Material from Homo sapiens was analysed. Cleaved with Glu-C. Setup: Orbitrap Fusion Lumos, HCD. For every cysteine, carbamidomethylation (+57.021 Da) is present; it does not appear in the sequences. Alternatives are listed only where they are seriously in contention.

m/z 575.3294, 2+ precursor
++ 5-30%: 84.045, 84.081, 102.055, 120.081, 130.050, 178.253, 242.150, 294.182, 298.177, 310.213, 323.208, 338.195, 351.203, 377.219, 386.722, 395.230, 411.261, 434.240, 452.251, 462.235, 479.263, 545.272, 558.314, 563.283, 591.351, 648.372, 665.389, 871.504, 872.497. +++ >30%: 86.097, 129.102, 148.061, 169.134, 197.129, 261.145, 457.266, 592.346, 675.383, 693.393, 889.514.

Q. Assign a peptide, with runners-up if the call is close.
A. LQGPPVTPVLE
Estimated probability: 99%

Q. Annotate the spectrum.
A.
imm E-H2O 84.045
imm L/I 86.097
imm E 102.055
y(1)-H2O 130.050
y(1) 148.061
int PV-CO 169.134
int PV 197.129
b(2) 242.150
y(2) 261.145
int PPV 294.182
int PVT 298.177
int PVL 310.213
int GPPV 351.203
int PPVT 395.230
int TPVL 411.261
y(4) 457.266
y(5) 558.314
int PPVTPV 591.351
b(6) 592.346
b(7)-H2O 675.383
b(7) 693.393
b(9)-H2O 871.504
b(9)-NH3 872.497
b(9) 889.514

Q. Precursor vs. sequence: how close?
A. The m/z should be 575.3293 in theory, so the error is +0.1 ppm.

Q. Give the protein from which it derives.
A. Protein SON (SON, P18583), residues 394 to 404.